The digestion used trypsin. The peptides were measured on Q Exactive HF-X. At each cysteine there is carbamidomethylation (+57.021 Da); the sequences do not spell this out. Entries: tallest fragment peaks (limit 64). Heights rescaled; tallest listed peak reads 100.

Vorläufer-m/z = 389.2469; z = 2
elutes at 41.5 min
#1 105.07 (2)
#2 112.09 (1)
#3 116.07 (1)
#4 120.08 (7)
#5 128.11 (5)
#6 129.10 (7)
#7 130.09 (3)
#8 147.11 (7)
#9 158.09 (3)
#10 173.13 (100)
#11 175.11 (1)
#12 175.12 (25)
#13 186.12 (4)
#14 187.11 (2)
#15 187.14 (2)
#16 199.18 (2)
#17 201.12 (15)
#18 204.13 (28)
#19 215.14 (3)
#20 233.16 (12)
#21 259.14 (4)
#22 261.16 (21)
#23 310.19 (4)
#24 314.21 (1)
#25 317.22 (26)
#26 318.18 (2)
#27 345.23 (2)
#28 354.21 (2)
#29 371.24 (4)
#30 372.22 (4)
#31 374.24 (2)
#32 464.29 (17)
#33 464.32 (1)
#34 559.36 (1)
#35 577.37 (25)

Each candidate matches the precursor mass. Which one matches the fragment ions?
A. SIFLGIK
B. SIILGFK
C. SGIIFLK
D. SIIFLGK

Answer D: SIIFLGK. Matched b and y ions by option: 4 for A, 5 for B, 2 for C and 7 for D.

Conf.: strong, 90%
Also possible: SILFLGK - very weak, 5%
Peak assignments (best match): 173.13 (a2), 204.13 (y2), 317.22 (y3), 577.37 (y5), 261.16 (internal IF), 464.29 (y4), 201.12 (b2), 233.16 (internal IF-CO), 147.11 (y1), 129.10 (y1-H2O), 120.08 (imm. F), 186.12 (y2-H2O), 130.09 (y1-NH3), 374.24 (internal IIF), 318.18 (internal FLG), 187.11 (y2-NH3), 314.21 (b3)